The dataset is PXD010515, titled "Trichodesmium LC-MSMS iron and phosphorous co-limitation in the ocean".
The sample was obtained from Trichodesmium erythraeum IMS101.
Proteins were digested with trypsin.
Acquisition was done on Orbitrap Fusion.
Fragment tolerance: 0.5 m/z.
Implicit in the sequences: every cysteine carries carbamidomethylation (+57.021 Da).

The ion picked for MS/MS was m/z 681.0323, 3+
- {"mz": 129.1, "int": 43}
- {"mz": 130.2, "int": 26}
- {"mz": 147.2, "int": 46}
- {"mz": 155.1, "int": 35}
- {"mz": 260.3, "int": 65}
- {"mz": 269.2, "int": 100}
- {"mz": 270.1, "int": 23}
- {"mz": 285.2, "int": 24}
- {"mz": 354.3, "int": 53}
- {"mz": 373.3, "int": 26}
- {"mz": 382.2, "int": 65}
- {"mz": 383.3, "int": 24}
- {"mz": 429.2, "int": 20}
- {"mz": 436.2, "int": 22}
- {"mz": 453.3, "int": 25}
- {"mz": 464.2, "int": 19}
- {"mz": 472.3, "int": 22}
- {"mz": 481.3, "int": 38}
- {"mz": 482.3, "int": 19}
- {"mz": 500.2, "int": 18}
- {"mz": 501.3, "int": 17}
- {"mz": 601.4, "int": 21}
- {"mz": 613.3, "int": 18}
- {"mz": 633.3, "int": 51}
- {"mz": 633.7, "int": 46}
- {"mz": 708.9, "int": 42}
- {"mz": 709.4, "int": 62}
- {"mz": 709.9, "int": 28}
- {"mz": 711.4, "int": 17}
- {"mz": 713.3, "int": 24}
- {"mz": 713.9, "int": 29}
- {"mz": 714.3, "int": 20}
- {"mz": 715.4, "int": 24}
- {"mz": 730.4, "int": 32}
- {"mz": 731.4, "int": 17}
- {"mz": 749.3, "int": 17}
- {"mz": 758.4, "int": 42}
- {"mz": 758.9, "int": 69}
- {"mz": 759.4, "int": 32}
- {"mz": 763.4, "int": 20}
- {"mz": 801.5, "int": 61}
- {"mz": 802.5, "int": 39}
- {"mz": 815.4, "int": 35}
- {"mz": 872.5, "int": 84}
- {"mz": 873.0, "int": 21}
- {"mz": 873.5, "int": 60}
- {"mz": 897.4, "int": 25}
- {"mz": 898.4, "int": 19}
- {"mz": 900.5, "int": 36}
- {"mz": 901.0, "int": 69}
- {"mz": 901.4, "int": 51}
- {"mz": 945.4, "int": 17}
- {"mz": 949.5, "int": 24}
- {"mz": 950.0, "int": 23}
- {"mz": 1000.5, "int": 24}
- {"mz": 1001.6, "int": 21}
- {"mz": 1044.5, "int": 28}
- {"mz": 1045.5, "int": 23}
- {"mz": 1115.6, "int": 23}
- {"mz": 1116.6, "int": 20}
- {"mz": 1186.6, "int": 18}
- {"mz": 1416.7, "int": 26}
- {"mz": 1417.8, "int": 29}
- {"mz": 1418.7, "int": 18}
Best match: GSPGNLVTEADKAAEEVIIK
ID confidence: high
Modified residues: none
Formula: C88H149N23O32
Calculated mass: 2040.0739 Da
Error: +0.6 ppm
Cleavages seen: 16 of 19
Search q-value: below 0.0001
Protein match: Inositol-1-monophosphatase (Tery_0756, Q117Z0)
Neutral mass: 2040.075 Da
Order taken from the database: G1-S2, G4-N5, T8-E9
Interpreted peaks: 129.1 y1-18 | 147.2 y1 | 260.3 y2 | 373.3 y3 | 472.3 y4 | 601.4 y5 | 633.3 y18^3 | 708.9 y13^2 | 713.3 y6-17 | 730.4 y6 | 731.4 y6 M+1 | 758.9 y14^2 | 801.5 y7 | 802.5 y7 M+1 | 815.4 y15^2 | 872.5 y8 | 901.0 y17^2 | 949.5 y18^2 | 1000.5 y9 | 1115.6 y10 | 1116.6 y10 M+1 | 1186.6 y11 | 1416.7 y13 | 1417.8 y13 M+1